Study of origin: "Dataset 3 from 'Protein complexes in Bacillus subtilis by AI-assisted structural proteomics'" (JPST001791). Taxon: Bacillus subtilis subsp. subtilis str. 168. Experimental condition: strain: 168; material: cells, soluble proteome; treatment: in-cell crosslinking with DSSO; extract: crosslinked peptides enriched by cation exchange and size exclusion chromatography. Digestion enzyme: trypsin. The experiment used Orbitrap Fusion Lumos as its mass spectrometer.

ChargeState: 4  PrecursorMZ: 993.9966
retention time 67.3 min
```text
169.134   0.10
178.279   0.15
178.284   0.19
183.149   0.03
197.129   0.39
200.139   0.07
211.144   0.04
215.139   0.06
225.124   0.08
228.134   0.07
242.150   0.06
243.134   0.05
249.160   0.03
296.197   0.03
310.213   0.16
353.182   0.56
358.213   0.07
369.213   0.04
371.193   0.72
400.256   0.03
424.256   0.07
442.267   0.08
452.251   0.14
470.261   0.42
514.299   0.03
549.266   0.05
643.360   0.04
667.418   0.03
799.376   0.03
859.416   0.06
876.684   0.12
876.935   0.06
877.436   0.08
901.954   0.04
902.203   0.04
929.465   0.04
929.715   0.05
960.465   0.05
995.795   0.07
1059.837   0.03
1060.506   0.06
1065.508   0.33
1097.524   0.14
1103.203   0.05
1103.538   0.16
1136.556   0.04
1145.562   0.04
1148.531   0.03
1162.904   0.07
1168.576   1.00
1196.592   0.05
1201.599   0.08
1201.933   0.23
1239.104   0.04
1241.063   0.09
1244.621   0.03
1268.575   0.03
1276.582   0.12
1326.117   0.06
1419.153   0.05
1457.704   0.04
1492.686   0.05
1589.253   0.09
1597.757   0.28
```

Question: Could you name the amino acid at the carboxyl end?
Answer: K = lysine.

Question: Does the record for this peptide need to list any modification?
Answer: None.

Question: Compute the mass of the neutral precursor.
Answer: Take the m/z, subtract 1.00728, multiply what remains by 4, and you get 3971.957 Da.

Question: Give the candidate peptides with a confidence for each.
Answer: ELQVPVIPIFWVAGEDHDLDEINFVHTSEENGPVK (0.99)

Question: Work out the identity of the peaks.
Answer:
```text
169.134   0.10 [int. VP-CO]
178.279   0.15 [?]
178.284   0.19 [?]
183.149   0.03 [int. IP-CO]
197.129   0.39 [int. VP]
200.139   0.07 [int. QV-CO]
211.144   0.04 [int. IP]
215.139   0.06 [a2]
225.124   0.08 [b2-H2O]
228.134   0.07 [int. QV]
242.150   0.06 [int. LQ]
243.134   0.05 [b2]
249.160   0.03 [?]
296.197   0.03 [int. VPV]
310.213   0.16 [int. PVI]
353.182   0.56 [b3-H2O]
358.213   0.07 [int. PIF]
369.213   0.04 [?]
371.193   0.72 [b3]
400.256   0.03 [y4]
424.256   0.07 [int. QVPV]
442.267   0.08 [a4]
452.251   0.14 [b4-H2O]
470.261   0.42 [b4]
514.299   0.03 [y5]
549.266   0.05 [y10(2+)]
643.360   0.04 [int. PIFWV]
667.418   0.03 [int. PVIPIF]
799.376   0.03 [?]
859.416   0.06 [y8]
876.684   0.12 [?]
876.935   0.06 [?]
877.436   0.08 [?]
901.954   0.04 [?]
902.203   0.04 [?]
929.465   0.04 [?]
929.715   0.05 [?]
960.465   0.05 [y9]
995.795   0.07 [?]
1059.837   0.03 [?]
1060.506   0.06 [?]
1065.508   0.33 [y28(3+)]
1097.524   0.14 [y10]
1103.203   0.05 [y29(3+)]
1103.538   0.16 [y29(3+)+i]
1136.556   0.04 [?]
1145.562   0.04 [?]
1148.531   0.03 [?]
1162.904   0.07 [?]
1168.576   1.00 [y31(3+)]
1196.592   0.05 [y11]
1201.599   0.08 [y32(3+)]
1201.933   0.23 [y32(3+)+i]
1239.104   0.04 [?]
1241.063   0.09 [y22(2+)]
1244.621   0.03 [?]
1268.575   0.03 [?]
1276.582   0.12 [y23(2+)]
1326.117   0.06 [y24(2+)]
1419.153   0.05 [y25(2+)]
1457.704   0.04 [y13]
1492.686   0.05 [y26(2+)]
1589.253   0.09 [y28-NH3(2+)]
1597.757   0.28 [y28(2+)]
```

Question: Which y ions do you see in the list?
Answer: y4, y5, y8, y9, y10, y11, y13, y22, y23, y24, y25, y26, y28, y29, y31 and y32.

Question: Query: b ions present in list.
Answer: b2, b3 and b4.